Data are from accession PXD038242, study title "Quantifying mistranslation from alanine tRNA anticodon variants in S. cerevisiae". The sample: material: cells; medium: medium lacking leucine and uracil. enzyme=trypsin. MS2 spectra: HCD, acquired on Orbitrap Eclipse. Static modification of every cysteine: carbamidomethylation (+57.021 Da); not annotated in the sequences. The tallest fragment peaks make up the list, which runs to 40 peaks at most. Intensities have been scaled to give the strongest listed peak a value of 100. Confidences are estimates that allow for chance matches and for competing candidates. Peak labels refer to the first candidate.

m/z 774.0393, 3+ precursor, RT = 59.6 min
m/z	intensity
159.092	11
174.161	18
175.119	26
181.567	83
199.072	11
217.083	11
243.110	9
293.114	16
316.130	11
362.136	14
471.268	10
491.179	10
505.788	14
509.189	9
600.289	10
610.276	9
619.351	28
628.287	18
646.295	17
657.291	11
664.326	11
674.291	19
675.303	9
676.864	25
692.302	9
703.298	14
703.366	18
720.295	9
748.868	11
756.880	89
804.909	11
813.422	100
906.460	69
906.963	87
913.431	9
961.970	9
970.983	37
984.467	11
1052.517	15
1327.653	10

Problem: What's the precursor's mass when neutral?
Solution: 2319.096 Da, calculated as (m/z − 1.00728) × 3.

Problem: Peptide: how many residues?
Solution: 18 residues long.

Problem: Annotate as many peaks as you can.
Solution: 175.12: y1 +R, 471.27: y4 +PAQ, 505.79: y8^2+, 619.35: y10^2+ +QV, 676.86: y11^2+ +D, 756.88: y12^2+ +C, 813.42: y13^2+ +L, 906.46: y14^2+ +W, 970.98: y15^2+ +E, 1052.52: y16^2+ +Y, 217.08: b2 +ES, 509.19: b4 +YE, 804.91: y13-NH3^2+, 961.97: y15-H2O^2+, 199.07: b2-H2O, 362.14: b3-H2O, 491.18: b4-H2O, 293.11: internal YE, 316.13: internal EW, 159.09: immonium W, 906.96: y14^2+ isotope

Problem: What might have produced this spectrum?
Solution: ESYEWLCDQVHVFRPAQR [99%]